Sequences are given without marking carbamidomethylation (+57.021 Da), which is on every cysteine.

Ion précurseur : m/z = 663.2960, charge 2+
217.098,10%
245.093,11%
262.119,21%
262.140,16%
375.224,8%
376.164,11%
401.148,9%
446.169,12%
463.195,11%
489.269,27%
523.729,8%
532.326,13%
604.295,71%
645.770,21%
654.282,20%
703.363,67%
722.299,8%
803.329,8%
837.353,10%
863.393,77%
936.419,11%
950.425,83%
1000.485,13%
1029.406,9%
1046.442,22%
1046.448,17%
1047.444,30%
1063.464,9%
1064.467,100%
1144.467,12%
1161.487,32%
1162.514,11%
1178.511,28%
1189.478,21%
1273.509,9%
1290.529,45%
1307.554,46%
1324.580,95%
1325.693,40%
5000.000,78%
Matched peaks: 950.425 y8+, 863.393 y7+, 604.295 y5+, 703.363 y6+, 1161.487 y10-NH3+, 1047.444 y9-NH3+, 1178.511 y10+, 489.269 y4+, 1046.442 b9-H2O+, 262.119 b2+, 654.282 precursor-H2O++, 262.140 y2+, 446.169 b4-NH3+, 376.164 b3+, 463.195 b4+, 245.093 b2-NH3+, 375.224 y3+, 523.729 y9-H2O++, 722.299 b6+
Top hit: FNNSCVDNIDK
How sure: confident, 99%
Lower-ranked matches: nothing close
Calculated monoisotopic mass: 1324.5718 Da
Cleavages seen: 9 of 10
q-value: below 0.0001

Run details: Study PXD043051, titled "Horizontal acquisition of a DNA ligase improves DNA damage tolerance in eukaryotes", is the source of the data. Species of origin: Adineta vaga. Conditions of this sample: material: whole animal soluble protein extract. The protease used was trypsin. MS/MS acquired on timsTOF Pro.